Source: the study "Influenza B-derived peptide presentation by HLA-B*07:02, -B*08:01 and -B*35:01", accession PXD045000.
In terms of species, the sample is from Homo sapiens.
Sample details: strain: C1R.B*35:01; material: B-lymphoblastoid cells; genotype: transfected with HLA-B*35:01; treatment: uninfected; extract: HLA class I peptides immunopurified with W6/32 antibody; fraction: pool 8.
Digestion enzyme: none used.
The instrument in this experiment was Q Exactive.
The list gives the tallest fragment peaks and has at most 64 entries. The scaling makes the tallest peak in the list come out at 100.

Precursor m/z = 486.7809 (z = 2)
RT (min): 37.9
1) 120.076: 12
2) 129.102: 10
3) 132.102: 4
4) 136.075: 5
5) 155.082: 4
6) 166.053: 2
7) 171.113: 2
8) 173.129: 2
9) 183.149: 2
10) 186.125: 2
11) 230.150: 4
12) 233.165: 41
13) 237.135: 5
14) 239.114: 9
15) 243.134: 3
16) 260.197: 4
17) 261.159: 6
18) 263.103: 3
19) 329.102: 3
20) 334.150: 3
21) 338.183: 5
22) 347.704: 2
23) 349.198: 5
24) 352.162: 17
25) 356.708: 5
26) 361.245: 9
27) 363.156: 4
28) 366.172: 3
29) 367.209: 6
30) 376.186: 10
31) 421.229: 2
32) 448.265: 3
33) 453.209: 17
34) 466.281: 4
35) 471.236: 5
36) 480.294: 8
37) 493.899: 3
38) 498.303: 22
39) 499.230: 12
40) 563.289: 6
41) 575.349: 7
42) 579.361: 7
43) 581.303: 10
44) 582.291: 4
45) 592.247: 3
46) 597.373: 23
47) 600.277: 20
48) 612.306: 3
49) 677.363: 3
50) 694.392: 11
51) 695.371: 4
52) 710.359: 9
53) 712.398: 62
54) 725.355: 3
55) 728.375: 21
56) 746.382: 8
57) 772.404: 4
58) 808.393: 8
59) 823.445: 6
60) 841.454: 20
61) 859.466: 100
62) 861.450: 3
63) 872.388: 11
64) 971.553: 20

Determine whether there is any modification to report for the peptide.
No, none to report.

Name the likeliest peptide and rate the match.
IFDVHTKI (confidence 0.99)

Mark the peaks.
y1 at 132.102, y2 at 260.197, y3 at 361.245, y4 at 498.303, y5 at 597.373, y6 at 712.398, y7 at 859.466, b2 at 261.159, b3 at 376.186, b7 at 841.454, b7 2+ at 421.229, y4-H2O at 480.294, y5-H2O at 579.361, y6-H2O at 694.392, y6-NH3 at 695.371, b7-H2O at 823.445, a2 at 233.165, internal-TK at 230.150, internal-VH at 237.135, internal-HT at 239.114, internal-FD at 263.103, internal-VHT at 338.183, internal-HTK-H2O at 349.198, internal-DVH at 352.162, internal-HTK at 367.209, internal-DVHT at 453.209, internal-FDVH at 499.230

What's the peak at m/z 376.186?
You are looking at b3 at m/z 376.186, which corresponds to the first 3 residues (IFD), charge 1+.

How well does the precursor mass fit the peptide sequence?
The theoretical value, m/z 486.7793, yields a relative error of +3.3 ppm.

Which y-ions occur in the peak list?
y1, y2, y3, y4, y5, y6 and y7.

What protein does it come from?
Protein ECT2 (ECT2, Q9H8V3), residues 508 to 515.